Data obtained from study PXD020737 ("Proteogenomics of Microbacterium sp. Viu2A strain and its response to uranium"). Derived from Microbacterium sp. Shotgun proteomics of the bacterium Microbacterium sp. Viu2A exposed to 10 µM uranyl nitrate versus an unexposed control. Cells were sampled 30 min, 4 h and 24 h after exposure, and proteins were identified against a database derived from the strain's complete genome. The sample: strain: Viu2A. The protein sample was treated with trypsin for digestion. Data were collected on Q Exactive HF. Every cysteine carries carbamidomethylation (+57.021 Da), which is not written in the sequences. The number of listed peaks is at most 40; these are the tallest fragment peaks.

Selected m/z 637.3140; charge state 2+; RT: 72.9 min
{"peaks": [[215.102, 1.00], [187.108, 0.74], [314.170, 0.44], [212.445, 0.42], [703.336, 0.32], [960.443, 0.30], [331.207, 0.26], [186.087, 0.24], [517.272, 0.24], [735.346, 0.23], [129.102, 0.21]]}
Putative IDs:
  DVVAWADAN(deam)GVR (confidence 85%)
Mods: deamidation on N9; Formula: C55H84N16O19; Theoretical neutral mass: 1272.6099 Da; Precursor error: +2.8 ppm; Matched intensity: 75%; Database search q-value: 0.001; Measured neutral mass: 1272.613 Da
Ions assigned:
187.108 a2
215.102 b2
314.170 b3
331.207 y3
517.272 y5
703.336 y7
960.443 y9